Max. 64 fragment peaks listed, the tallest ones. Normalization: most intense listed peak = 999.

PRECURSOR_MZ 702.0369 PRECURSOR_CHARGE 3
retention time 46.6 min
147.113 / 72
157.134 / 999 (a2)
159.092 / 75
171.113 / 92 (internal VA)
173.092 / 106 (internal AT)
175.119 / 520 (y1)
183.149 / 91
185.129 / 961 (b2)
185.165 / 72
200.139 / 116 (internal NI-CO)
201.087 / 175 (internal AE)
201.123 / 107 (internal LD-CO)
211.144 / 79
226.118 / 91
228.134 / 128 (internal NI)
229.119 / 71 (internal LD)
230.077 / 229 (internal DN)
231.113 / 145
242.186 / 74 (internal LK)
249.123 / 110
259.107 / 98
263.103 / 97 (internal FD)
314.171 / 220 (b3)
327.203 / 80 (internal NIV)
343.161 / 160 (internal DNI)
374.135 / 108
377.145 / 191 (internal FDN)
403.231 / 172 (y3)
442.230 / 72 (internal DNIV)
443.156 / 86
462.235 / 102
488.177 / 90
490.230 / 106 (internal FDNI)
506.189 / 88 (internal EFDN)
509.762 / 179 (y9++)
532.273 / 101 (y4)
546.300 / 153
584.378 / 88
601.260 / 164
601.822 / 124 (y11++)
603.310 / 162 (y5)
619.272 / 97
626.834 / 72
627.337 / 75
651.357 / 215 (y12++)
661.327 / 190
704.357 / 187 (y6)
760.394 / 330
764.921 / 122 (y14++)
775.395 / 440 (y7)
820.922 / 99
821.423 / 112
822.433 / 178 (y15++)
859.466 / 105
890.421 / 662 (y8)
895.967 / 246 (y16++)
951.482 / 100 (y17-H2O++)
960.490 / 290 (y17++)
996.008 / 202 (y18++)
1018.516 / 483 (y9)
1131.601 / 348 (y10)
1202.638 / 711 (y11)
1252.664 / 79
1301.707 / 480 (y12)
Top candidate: LAEFDNIVALKDATAELDR
Confidence: almost certain, 99%
Competing matches: none found
Mods: none
Bond coverage: 16 of 18
Protein: 4-hydroxy-tetrahydrodipicolinate synthase (dapA, B6EJT2)

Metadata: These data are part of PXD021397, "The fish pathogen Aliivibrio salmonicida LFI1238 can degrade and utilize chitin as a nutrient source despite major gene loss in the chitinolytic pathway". organism=Aliivibrio salmonicida LFI1238. Sample conditions: strain: LFI1238; medium: minimal medium with 1% beta-chitin as sole carbon source; time: mid-exponential phase. The protease used was trypsin. Instrument and fragmentation method: Q Exactive, HCD.